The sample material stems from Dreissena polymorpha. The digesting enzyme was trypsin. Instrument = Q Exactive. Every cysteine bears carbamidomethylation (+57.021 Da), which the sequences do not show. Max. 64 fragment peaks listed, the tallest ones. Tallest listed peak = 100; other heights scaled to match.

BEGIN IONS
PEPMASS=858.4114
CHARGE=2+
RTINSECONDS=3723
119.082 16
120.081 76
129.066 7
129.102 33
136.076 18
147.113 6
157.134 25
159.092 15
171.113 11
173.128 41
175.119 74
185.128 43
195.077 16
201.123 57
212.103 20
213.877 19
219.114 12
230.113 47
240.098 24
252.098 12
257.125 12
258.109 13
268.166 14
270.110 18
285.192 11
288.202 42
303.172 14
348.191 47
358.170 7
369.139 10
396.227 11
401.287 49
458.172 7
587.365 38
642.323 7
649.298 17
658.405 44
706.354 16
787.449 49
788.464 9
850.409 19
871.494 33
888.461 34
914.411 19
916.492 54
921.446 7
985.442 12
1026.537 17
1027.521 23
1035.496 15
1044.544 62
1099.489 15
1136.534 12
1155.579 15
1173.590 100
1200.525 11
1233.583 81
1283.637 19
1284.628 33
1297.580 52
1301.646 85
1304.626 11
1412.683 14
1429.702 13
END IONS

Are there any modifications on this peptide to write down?
Yes, list oxidation on M10.

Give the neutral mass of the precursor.
1714.808 Da, found by subtracting 1.00728 from the m/z and multiplying the difference by 2.

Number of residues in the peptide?
The peptide is 15 residues long.

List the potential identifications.
SLFAPTNASM(+15.99)YNLDR
Reliability: 90%

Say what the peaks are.
120.08 -> immonium F | 136.08 -> immonium Y | 173.13 -> a2 | 175.12 -> y1 | 201.12 -> b2 | 348.19 -> b3 | 649.30 -> y11^2+ | 850.41 -> y7-CH4SO | 914.41 -> y7 | 921.45 -> y8-CH4SO | 985.44 -> y8 | 1099.49 -> y9 | 1136.53 -> y10-CH4SO | 1200.53 -> y10 | 1233.58 -> y11-CH4SO | 1297.58 -> y11 | 1304.63 -> y12-CH4SO
Further peaks fit a co-eluting peptide: LATQQEQEEAWIIR, 2+, precursor 857.94. Ions: 185.13 -> b2 | 288.20 -> y2 | 401.29 -> y3 | 587.37 -> y4 | 658.41 -> y5 | 787.45 -> y6 | 916.49 -> y7 | 1044.54 -> y8 | 1173.59 -> y9 | 1301.65 -> y10 | 1429.70 -> y11